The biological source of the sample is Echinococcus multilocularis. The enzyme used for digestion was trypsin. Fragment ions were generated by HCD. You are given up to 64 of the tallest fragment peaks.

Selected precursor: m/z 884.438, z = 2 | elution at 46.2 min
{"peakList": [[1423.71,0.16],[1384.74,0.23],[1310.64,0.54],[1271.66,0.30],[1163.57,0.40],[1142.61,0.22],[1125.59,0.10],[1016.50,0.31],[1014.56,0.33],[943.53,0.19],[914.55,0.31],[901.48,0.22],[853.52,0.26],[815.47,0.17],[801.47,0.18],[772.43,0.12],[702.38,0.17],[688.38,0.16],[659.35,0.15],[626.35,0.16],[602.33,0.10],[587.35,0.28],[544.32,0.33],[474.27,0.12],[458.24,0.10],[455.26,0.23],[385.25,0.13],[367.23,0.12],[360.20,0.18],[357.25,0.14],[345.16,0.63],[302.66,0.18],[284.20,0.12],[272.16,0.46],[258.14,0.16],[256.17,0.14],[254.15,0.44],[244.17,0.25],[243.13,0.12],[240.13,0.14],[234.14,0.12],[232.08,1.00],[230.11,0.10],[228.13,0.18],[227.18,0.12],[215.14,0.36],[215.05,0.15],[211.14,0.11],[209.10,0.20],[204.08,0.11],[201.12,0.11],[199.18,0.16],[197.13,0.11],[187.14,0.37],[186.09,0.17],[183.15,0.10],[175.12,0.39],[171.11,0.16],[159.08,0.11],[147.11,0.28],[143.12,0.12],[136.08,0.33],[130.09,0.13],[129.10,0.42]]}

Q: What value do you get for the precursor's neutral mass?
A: By the relation M = (m/z − 1.00728) × 2, M is 1766.861 Da.

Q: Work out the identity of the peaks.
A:
y1+	175.12
internal-GGA	186.09
a2+	204.08
internal-IGG	228.13
b2+	232.08
b3+	345.16
y4+	360.20
b4+	458.24
y6+	544.32
y7+	659.35
y8+	772.43
y9+	901.48
y10+	1016.50
y11+	1163.57
y12+	1310.64
y13+	1423.71

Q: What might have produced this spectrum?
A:
#1 AC[Carbamidomethyl]IIFFDEIDAIGGAR (99%)
Further peaks fit a co-eluting peptide: TLGLLEQAQIDLGLER, 2+, precursor 885.00. Ions: b2+ 215.14, b3+ 272.16, y4+ 474.27, y5+ 587.35, y6+ 702.38, y7+ 815.47, y8+ 943.53, y9+ 1014.56, y10+ 1142.61, y11+ 1271.66, y12+ 1384.74